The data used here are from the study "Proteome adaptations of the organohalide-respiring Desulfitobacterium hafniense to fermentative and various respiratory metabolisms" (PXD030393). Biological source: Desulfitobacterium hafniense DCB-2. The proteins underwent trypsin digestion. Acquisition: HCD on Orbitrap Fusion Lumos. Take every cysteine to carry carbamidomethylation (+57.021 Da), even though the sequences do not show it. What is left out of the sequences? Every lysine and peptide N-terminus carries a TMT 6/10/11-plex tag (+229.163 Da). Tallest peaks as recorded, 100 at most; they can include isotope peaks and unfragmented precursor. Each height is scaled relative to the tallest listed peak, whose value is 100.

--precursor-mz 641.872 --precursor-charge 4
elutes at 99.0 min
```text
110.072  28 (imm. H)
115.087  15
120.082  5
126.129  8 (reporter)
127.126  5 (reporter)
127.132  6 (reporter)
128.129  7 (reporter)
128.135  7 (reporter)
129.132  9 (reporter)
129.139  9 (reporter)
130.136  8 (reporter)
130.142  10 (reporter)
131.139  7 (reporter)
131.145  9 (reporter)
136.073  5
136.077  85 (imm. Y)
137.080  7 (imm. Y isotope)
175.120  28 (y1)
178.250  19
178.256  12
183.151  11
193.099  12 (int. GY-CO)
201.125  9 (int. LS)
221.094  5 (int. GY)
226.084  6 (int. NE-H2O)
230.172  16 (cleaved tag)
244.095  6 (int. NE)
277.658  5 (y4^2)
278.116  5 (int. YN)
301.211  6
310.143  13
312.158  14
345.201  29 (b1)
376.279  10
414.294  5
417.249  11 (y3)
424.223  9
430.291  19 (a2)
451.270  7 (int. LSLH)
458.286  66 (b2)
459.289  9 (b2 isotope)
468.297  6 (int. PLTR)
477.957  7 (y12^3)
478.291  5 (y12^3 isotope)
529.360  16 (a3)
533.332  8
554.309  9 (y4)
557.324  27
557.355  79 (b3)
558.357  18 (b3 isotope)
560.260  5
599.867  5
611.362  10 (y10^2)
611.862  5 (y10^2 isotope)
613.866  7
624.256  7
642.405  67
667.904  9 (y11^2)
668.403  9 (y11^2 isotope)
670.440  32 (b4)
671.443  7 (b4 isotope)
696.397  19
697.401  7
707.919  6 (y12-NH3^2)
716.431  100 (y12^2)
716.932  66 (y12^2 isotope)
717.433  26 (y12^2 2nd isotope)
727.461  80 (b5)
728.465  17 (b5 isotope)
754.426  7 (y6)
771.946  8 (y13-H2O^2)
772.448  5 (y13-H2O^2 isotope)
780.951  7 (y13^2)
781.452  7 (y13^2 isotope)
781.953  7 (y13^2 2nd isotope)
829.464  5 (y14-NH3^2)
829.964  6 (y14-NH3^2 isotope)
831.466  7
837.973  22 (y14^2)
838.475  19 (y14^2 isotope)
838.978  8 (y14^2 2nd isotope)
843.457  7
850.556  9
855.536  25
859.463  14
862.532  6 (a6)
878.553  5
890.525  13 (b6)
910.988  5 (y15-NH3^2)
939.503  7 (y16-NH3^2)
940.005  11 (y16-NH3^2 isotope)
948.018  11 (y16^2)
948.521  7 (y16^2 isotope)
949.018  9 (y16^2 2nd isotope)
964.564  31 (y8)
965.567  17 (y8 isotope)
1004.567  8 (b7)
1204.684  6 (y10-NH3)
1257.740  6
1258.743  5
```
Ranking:
- DLVLGYNEPLTRPLSLHLER (99%)
Chemical formula: C113[13C]4H191N30[15N]O33 | Monoisotopic mass: 2563.4325 Da | Explained intensity: 77% | Cleavages seen: 15 of 19 | Source protein: ABC transporter related (Dhaf_3134, B8G096) | Location: 330-349 | Stretches of unproven order: T11-R12, P13-L14, S15-L16, L18-E19